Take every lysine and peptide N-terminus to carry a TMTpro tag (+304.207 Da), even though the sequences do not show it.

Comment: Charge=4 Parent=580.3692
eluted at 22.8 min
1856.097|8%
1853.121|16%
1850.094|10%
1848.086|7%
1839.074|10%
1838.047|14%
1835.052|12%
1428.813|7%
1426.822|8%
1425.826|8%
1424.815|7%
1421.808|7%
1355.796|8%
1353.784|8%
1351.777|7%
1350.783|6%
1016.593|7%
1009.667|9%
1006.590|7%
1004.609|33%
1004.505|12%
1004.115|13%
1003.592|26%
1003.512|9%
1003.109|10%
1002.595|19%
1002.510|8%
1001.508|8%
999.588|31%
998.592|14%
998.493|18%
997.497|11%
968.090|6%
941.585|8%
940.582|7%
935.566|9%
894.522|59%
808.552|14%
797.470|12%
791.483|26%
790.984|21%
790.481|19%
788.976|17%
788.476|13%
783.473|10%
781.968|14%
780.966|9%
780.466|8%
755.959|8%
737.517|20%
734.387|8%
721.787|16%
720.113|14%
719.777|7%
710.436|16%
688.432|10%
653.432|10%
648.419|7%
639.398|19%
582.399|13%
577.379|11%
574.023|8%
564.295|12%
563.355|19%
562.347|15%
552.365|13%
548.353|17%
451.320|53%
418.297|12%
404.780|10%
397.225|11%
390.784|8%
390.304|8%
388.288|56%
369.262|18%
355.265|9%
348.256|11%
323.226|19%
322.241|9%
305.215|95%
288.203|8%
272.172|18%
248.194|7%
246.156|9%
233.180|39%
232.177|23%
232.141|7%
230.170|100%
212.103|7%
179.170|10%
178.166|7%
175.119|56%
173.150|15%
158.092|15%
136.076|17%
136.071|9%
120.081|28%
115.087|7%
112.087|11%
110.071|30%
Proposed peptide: KAPSKPSASTK 0.99
PTMs: only the fixed ones; Formula: C79[13C]28H184N18[15N]8O28; Matched intensity: 22%; Backbone bonds with an ion: 8 of 10; Protein match: DNA ligase 3 (LIG3, P49916); Protein's organism: Homo sapiens; Precursor neutral mass: 2317.448 Da
Assignments: 305.215 = whole tag; 369.262 = b1++; 404.780 = b2++; 451.320 = y1; 552.365 = y2; 639.398 = y3; 710.436 = y4; 737.517 = b1; 755.959 = y9++; 791.483 = y10++; 797.470 = y5; 808.552 = b2; 894.522 = y6

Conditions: Source organism: Homo sapiens. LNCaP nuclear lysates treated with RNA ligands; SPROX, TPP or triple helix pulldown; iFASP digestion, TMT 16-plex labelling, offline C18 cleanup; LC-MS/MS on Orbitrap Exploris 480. Experimental condition: strain: LNCaP; material: nuclear lysate. Proteins were digested with trypsin. Tandem mass spectra were obtained on Orbitrap Exploris 480 by means of HCD fragmentation.